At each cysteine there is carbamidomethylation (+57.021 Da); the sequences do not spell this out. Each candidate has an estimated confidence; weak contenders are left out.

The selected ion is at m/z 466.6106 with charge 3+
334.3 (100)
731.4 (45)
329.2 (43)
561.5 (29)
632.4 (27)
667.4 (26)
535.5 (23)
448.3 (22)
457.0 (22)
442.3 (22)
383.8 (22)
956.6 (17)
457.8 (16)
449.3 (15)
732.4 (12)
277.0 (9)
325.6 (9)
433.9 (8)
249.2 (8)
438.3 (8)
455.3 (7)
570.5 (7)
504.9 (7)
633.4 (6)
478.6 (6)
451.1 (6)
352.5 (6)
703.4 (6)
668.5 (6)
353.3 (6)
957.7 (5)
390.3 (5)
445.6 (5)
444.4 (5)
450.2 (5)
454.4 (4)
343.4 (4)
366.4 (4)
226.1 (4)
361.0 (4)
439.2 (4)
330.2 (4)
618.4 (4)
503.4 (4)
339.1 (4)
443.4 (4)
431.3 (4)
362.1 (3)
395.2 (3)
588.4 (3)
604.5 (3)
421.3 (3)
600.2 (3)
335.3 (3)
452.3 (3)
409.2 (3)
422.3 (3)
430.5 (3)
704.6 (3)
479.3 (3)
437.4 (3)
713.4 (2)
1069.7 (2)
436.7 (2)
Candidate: YLLLEVPQLPGR - 99%
Molecular formula: C66H108N16O17
Monoisotopic mass: 1396.8078 Da
Precursor error: +1.5 ppm
Intensity explained: 69%
Cleavages seen: 8 of 11
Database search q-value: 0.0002
Observed mass: 1396.810 Da
Annotated peaks:
a2: 249.2
b2: 277.0
y3: 329.2
y6 2+: 334.3
b6 2+: 366.4
y7 2+: 383.8
b3: 390.3
y4: 442.3
y4 isotope: 443.4
y8 2+: 448.3
b4: 503.4
y9 2+: 504.9
b9 2+: 535.5
y10 2+: 561.5
y5: 570.5
b5: 632.4
b5 isotope: 633.4
y6: 667.4
y6 isotope: 668.5
b6-H2O: 713.4
b6: 731.4
b6 isotope: 732.4
b8: 956.6
b8 isotope: 957.7
b9: 1069.7

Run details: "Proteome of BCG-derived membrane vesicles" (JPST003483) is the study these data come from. Material from Mycobacterium tuberculosis variant bovis BCG was analysed. Sample details: strain: BCG; material: membrane vesicles; extract: SDS-PAGE in-gel tryptic digest. Peptides were produced with trypsin as the protease. Acquisition was done on LTQ Orbitrap Velos Pro. Fragment m/z values are accurate only to about 0.5.